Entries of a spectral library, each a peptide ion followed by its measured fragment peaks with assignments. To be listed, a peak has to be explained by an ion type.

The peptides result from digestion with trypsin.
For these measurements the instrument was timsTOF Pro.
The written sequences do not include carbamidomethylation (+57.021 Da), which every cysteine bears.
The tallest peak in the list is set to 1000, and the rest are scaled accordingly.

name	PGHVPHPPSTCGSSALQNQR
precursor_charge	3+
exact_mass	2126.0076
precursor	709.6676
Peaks
- {292.136, 217} b3
- {365.204, 117} y6²⁺
- {391.209, 86} b4
- {417.221, 77} y3
- {504.258, 132} b10²⁺
- {545.271, 75} y4
- {584.260, 195} b11²⁺
- {597.321, 51} a6
- {612.768, 119} b12²⁺
- {625.316, 636} b6
- {658.315, 103} y18³⁺
- {658.344, 48} y5
- {703.996, 228} p-NH3³⁺
- {704.343, 100} b7-H2O
- {729.393, 164} y6
- {735.322, 105} b15²⁺
- {735.820, 150} b15²⁺ isotope
- {743.338, 103} y14-NH3²⁺
- {751.847, 1000} y14²⁺
- {816.415, 89} y7
- {859.910, 98} y16-H2O²⁺
- {868.901, 322} y16²⁺
- {903.459, 58} y8
- {909.929, 125} y17-NH3²⁺
- {1015.480, 87} y19²⁺
- {1103.495, 62} y10-NH3
- {1120.501, 143} y10
- {1221.550, 61} y11
//
Reliability: 99%

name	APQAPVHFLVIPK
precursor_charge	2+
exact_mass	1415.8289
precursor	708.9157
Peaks
- {244.161, 361} y2
- {279.143, 111} b3-H2O
- {297.152, 180} b3
- {350.174, 167} b4-H2O
- {351.163, 118} b4-NH3
- {351.190, 105} b7²⁺
- {357.248, 68} y3
- {368.187, 210} b4
- {424.719, 222} b8²⁺
- {456.319, 115} y4
- {481.258, 418} b9²⁺
- {493.271, 102} int PQAPV
- {530.793, 72} b10²⁺
- {560.843, 95} y10²⁺
- {564.309, 75} b6
- {569.386, 83} y5
- {587.336, 126} b11²⁺
- {594.334, 466} int PVHFL
- {616.359, 89} y11-NH3²⁺
- {616.858, 118} y11-NH3²⁺ isotope
- {624.871, 109} y11²⁺
- {673.405, 78} y12²⁺
- {693.397, 341} int PVHFLV
- {700.406, 195} p-NH3²⁺
- {701.367, 401} b7
- {848.434, 232} b8
- {853.520, 146} y7
- {961.520, 99} b9
- {1049.637, 1000} y9
- {1060.576, 528} b10
- {1155.667, 96} b11-H2O
- {1173.662, 669} b11
//
Reliability: 99%